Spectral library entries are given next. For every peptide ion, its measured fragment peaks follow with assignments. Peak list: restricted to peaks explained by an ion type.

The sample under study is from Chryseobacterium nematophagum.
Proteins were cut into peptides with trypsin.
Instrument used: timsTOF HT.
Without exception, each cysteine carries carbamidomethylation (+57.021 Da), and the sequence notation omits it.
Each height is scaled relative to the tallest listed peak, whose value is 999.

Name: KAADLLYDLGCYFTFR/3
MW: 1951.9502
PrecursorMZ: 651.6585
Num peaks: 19
285.655 80 y4++
388.226 93 b7++
423.232 158 y3
438.197 51 y6-H2O++
466.709 72 y7-H2O++
499.286 335 b5
570.302 331 y4
612.374 677 b6
645.658 68 precursor-H2O+++
733.368 889 y5
775.436 291 b7
890.459 999 b8
893.401 337 y6
950.417 856 y7
1003.539 82 b9
1060.567 139 b10
1063.515 87 y8
1178.537 195 y9
1220.586 139 b11
Estimated confidence: almost certain, 99%

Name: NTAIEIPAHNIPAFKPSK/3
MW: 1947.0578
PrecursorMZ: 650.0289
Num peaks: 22
316.168 39 int PAF
331.199 109 y3
400.218 61 b4
420.199 71 int PAHN
444.260 49 int PAFK
459.293 32 y4
529.263 44 b5
533.282 117 int PAHNI
578.805 37 b11-H2O++
887.540 72 y8
917.517 48 y17++
929.484 55 b9-H2O
1138.641 105 y10
1156.605 68 b11-H2O
1306.731 999 y12
1419.811 334 y13
1530.841 213 y14-H2O
1548.859 583 y14
1643.925 38 y15-H2O
1661.942 776 y15
1715.943 73 y16-NH3
1732.980 671 y16
Estimated confidence: almost certain, 99%